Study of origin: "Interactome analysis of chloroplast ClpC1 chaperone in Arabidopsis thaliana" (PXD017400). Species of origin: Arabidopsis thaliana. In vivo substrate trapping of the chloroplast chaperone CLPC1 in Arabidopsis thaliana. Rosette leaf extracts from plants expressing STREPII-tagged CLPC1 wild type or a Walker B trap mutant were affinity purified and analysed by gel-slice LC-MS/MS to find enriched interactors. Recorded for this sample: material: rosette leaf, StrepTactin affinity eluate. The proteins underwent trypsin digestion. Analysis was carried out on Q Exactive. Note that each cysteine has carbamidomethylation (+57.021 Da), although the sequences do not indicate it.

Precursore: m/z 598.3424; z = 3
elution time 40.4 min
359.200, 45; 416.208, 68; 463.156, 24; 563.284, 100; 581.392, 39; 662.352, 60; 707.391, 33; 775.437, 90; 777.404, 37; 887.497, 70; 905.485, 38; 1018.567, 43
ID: FKVQGFPTILVFGPDK
Confidence in the match: 90%
Modified residues: none
Formula: C88H133N19O21
Calculated monoisotopic mass: 1791.9923 Da
Error: +7.3 ppm
Matched intensity: 67%
Cleavages seen: 6 of 15
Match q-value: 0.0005
Order not shown by the fragments: F1-F6, P7-T8, G13-K16
Peaks accounted for:
| m/z | ion |
|---|---|
| 416.208 | y4 |
| 563.284 | y5 |
| 662.352 | y6 |
| 707.391 | b6 |
| 775.437 | y7 |
| 905.485 | b8 |
| 1018.567 | b9 |